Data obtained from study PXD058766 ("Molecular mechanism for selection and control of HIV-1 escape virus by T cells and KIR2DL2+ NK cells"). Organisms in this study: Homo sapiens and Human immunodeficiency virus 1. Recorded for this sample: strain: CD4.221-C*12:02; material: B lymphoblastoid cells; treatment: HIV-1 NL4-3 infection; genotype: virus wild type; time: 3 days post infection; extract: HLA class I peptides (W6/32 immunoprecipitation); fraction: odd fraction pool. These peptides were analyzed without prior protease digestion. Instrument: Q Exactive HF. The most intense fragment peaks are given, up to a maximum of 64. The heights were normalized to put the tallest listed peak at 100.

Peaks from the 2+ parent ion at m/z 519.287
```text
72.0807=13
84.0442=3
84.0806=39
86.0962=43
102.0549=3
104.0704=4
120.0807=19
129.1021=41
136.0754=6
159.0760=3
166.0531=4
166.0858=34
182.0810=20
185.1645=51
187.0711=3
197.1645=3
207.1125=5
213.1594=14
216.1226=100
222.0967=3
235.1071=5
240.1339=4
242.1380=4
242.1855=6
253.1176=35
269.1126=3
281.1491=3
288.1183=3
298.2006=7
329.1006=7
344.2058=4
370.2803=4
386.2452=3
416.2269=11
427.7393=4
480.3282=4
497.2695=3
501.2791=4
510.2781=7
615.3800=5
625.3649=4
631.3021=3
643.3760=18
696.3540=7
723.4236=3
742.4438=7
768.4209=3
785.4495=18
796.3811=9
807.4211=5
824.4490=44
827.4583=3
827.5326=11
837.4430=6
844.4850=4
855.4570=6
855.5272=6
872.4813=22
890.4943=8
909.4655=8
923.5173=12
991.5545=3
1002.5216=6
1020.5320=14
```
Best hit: KLKQTGESF [0.99]
Modifications: none | Backbone bonds with an ion: 5 of 8 | Protein match: Probable JmjC domain-containing histone demethylation protein 2C (JMJD1C, Q15652) | Species: Homo sapiens | Neutral mass: 1036.559 Da
Peaks accounted for:
84.0442	imm. E-H2O
84.0806	imm. K-NH3
86.0962	imm. L/I
102.0549	imm. E
120.0807	imm. F
166.0858	y1
235.1071	y2-H2O
242.1855	b2
253.1176	y2
288.1183	int TGE
370.2803	b3
427.7393	b8-H2O^2+
480.3282	b4-H2O
510.2781	p-H2O^2+
768.4209	b7-NH3
785.4495	b7
796.3811	y7
844.4850	a8
855.4570	b8-NH3
872.4813	b8
909.4655	y8
Likely interfering peptide: IVKEKGTVY/2 at m/z 518.81, with y1 182.0810, b2 213.1594, y2 281.1491, y6 696.3540, y7 824.4490, b8 855.5272, y8 923.5173